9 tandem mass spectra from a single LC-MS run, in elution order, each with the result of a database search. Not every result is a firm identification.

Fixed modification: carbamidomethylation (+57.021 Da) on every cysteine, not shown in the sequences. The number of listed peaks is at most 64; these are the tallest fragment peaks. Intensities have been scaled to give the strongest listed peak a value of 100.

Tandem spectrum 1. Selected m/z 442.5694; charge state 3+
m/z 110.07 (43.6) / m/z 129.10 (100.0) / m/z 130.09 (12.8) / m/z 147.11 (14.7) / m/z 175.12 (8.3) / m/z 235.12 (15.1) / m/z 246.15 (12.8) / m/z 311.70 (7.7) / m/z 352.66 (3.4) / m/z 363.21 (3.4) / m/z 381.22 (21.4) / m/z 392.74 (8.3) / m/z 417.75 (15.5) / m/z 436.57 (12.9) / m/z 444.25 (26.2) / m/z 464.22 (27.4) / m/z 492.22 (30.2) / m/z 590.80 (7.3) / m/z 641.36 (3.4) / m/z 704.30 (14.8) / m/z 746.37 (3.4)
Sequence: [Gln->pyro-Glu]-QKDHPDLKPHK - probable, 90%
Matched intensity: 82%
Interpreted peaks: 110.07 [imm(H)], 129.10 [y1-H2O], 130.09 [y1-NH3], 147.11 [y1], 235.12 [internal HP], 311.70 [y5^2+], 352.66 [b6^2+], 363.21 [y3-H2O], 381.22 [y3], 417.75 [y7^2+], 436.57 [precursor-H2O^3+], 464.22 [a4], 492.22 [b4], 704.30 [b6]

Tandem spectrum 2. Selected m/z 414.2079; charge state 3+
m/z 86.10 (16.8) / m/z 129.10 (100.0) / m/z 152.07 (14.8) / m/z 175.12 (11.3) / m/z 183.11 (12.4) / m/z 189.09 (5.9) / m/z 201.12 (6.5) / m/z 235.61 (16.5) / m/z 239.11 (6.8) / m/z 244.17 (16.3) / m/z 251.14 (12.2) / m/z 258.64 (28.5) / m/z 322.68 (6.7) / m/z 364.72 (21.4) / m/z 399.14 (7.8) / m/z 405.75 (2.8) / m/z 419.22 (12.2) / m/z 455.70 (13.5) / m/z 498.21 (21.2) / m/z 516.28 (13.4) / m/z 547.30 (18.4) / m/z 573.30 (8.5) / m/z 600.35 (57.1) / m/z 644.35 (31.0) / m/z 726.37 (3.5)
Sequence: THCVVAGPGAGSK - secure, 99%
Matched intensity: 43%
Interpreted peaks: 129.10 [y1-H2O], 239.11 [b2], 258.64 [y6^2+], 399.14 [b3], 419.22 [y5], 498.21 [b4], 516.28 [y6], 573.30 [y7], 726.37 [y9-NH3]

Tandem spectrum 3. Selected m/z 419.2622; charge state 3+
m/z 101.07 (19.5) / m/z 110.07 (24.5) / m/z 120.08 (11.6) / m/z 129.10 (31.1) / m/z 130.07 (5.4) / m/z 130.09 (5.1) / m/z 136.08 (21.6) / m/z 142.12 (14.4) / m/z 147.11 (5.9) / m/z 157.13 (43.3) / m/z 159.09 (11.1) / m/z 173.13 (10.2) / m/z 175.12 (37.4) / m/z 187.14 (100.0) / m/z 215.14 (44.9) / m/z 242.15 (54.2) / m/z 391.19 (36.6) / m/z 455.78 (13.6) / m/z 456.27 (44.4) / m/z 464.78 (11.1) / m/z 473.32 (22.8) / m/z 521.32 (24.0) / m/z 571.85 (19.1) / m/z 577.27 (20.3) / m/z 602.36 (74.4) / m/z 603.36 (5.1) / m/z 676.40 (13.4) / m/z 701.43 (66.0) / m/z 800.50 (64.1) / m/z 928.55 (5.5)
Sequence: LTLQVVEAVRK - secure, 99%
Matched intensity: 65%
Interpreted peaks: 101.07 [imm(Q)], 129.10 [y1-H2O], 130.09 [y1-NH3], 147.11 [y1], 187.14 [a2], 215.14 [b2], 242.15 [internal LQ], 455.78 [y8-H2O^2+], 464.78 [y8^2+], 473.32 [y4], 521.32 [y9^2+], 571.85 [y10^2+], 602.36 [y5], 701.43 [y6], 800.50 [y7], 928.55 [y8]

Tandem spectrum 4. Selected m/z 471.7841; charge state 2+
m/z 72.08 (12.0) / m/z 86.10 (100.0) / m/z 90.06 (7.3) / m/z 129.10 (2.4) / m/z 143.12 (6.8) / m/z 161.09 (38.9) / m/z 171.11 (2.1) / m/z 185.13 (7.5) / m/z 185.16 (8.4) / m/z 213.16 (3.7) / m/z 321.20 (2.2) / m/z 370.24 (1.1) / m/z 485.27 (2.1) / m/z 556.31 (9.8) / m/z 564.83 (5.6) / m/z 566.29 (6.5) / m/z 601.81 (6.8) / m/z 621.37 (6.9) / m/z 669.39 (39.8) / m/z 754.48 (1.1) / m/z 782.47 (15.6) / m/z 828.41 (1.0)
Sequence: AGKLDALLAA - secure, 99%
Matched intensity: 78%
Interpreted peaks: 86.10 [imm(L/I)], 90.06 [y1], 161.09 [y2], 185.13 [internal AL], 370.24 [b4], 485.27 [b5], 556.31 [b6], 669.39 [b7], 754.48 [a8], 782.47 [b8]

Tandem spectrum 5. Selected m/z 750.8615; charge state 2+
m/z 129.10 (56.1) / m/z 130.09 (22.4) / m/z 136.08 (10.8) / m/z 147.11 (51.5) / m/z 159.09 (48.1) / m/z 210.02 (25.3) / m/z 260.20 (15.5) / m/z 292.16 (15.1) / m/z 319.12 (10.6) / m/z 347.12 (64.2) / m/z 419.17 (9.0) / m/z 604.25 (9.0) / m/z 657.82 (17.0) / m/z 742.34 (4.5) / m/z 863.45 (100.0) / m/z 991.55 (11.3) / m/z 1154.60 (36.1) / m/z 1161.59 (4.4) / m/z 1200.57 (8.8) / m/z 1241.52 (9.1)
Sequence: WCYKPYDDLIK - favoured, 75% / WCYKPYDDIIK - outside chance, 25%
Interpreted peaks under the best match: 129.10 [y1-H2O], 130.09 [y1-NH3], 136.08 [imm(Y)], 147.11 [y1], 159.09 [imm(W)], 260.20 [y2], 292.16 [internal YK], 319.12 [a2], 347.12 [b2], 657.82 [y10^2+], 742.34 [precursor-NH3^2+], 863.45 [y7], 991.55 [y8], 1154.60 [y9], 1241.52 [b9]

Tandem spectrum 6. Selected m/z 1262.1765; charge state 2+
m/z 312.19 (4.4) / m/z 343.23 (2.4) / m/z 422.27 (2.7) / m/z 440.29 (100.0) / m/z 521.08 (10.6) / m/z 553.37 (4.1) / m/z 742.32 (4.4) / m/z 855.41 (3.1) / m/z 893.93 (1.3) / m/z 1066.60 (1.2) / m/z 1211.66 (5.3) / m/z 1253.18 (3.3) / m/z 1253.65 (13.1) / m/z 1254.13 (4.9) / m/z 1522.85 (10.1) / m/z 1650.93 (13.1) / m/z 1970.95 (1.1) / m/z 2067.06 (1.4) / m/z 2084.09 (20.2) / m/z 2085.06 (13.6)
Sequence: TLDEAETIKNTQLAEELALPPVK - probable, 90%
Matched intensity: 84%
Interpreted peaks: 343.23 [y3], 422.27 [y4-H2O], 440.29 [y4], 553.37 [y5], 742.32 [b7-H2O], 855.41 [b8-H2O], 893.93 [b16^2+], 1066.60 [y10], 1211.66 [y22^2+], 1253.18 [precursor-H2O^2+], 1253.65 [precursor-NH3^2+], 1522.85 [y14], 1650.93 [y15], 2067.06 [b19-NH3], 2084.09 [b19]

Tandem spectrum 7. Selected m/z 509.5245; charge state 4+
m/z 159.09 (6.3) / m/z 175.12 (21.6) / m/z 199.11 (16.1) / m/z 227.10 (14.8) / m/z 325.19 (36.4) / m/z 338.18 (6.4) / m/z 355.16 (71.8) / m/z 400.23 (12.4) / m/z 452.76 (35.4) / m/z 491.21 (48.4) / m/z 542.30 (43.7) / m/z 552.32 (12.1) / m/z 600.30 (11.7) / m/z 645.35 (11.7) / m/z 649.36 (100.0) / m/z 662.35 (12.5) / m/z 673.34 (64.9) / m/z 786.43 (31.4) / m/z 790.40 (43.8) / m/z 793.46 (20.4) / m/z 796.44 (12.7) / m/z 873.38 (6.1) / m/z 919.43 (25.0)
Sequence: RSVQAMLPAADVFPYTIR - probable, 90%
Matched intensity: 61%
Interpreted peaks: 175.12 [y1], 325.19 [y5^2+], 355.16 [internal PAAD], 542.30 [b5], 552.32 [y4], 645.35 [a6], 649.36 [y5], 673.34 [b6], 786.43 [b7], 796.44 [y6]

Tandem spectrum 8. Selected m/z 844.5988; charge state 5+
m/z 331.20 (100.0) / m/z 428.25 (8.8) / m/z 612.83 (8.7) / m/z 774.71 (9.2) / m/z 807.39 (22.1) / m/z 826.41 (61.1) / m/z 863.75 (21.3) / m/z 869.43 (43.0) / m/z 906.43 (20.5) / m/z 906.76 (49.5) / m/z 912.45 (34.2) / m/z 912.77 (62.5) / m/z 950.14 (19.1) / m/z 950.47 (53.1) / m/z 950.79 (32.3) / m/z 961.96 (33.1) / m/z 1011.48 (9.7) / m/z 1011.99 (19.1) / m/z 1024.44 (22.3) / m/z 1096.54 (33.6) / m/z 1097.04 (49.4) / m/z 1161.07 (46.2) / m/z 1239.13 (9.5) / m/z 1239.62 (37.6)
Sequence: VTNLTDYGCFAELEEGVEGLVHVSEMDWTNKNIHPSK - probable, 90%
Matched intensity: 79%
Interpreted peaks: 331.20 [y3], 428.25 [b4], 612.83 [y10^2+], 807.39 [b7], 826.41 [y22^3+], 869.43 [y23^3+], 912.45 [y24^3+], 912.77 [y24^3+ isotope], 950.14 [y25^3+], 950.47 [y25^3+ isotope], 961.96 [y16^2+], 1011.48 [y17^2+], 1011.99 [y17^2+ isotope], 1024.44 [b9], 1096.54 [y19^2+], 1097.04 [y19^2+ isotope], 1161.07 [y20^2+], 1239.13 [y22^2+]

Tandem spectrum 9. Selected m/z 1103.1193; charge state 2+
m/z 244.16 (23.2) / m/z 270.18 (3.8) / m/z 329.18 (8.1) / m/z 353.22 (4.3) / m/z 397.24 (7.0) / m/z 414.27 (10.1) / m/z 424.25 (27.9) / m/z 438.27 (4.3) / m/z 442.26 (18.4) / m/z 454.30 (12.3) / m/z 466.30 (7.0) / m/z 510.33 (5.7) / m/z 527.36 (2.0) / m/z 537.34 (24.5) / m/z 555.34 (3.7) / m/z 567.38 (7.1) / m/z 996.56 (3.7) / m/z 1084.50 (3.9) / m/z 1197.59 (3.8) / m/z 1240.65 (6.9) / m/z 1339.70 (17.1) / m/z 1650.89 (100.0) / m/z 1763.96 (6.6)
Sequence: ATVGLLPTIVEDSLNDLPIPK - probable, 90%
Matched intensity: 88%
Interpreted peaks: 244.16 [y2], 270.18 [internal VGL], 329.18 [b4], 414.27 [a5], 424.25 [b5-H2O], 442.26 [b5], 454.30 [y4], 527.36 [a6], 537.34 [b6-H2O], 555.34 [b6], 567.38 [y5], 996.56 [y9], 1240.65 [y11], 1339.70 [y12], 1650.89 [y15], 1763.96 [y16]

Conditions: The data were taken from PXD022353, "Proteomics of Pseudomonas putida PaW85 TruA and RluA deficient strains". The analysed material came from Pseudomonas putida KT2440. Enzyme used for proteolysis: trypsin. Measurements were performed with LTQ Orbitrap XL as the instrument.